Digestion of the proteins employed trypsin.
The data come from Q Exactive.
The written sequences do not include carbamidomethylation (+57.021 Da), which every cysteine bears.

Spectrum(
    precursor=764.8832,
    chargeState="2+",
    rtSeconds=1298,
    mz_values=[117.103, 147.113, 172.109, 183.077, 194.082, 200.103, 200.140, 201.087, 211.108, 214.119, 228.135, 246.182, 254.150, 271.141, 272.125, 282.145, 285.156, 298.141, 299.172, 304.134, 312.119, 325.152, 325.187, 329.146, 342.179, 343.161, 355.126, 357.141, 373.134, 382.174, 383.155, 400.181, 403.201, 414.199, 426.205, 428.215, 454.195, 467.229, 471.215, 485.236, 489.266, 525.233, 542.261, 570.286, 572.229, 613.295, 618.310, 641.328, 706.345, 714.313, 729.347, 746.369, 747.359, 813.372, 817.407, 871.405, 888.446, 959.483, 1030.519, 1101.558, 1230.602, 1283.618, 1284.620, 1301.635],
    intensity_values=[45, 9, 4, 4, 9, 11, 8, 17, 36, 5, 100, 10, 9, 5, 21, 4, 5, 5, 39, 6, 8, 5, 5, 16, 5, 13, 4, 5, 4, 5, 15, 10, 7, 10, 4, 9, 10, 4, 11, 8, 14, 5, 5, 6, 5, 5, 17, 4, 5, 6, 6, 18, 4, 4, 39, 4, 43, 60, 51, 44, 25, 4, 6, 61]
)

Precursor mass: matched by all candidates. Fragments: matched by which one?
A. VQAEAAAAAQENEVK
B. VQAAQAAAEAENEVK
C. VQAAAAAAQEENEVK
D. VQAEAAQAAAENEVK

A. In terms of matched b and y ions, the counts are 17 for A, 8 for B, 9 for C and 13 for D.

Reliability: confident, 99%
Explained peaks: 228.135 [b2]; 1301.635 [y13]; 959.483 [y9]; 1030.519 [y10]; 1101.558 [y11]; 888.446 [y8]; 299.172 [b3]; 817.407 [y7]; 211.108 [b2-NH3]; 1230.602 [y12]; 272.125 [internal-AEA]; 746.369 [y6]; 618.310 [y5]; 201.087 [internal-AE]; 329.146 [internal-QAE]; 489.266 [y4]; 343.161 [internal-NEV]; 200.103 [internal-QA]; 246.182 [y2]; 400.181 [internal-QAEA]; 147.113 [y1]; 428.215 [b4]; 200.140 [a2]; 570.286 [b6]; 729.347 [y6-NH3]; 1284.620 [y13-NH3]; 342.179 [internal-AAAQ]; 214.119 [internal-AAA]; 285.156 [internal-AAAA]; 706.345 [y14-H2O 2+]; 271.141 [internal-AAQ]; 325.152 [internal-NEV-H2O]; 641.328 [b7]; 355.126 [internal-ENE-H2O]; 1283.618 [y13-H2O]; 183.077 [internal-AE-H2O]; 172.109 [internal-QA-CO]; 282.145 [b3-NH3]; 373.134 [internal-ENE]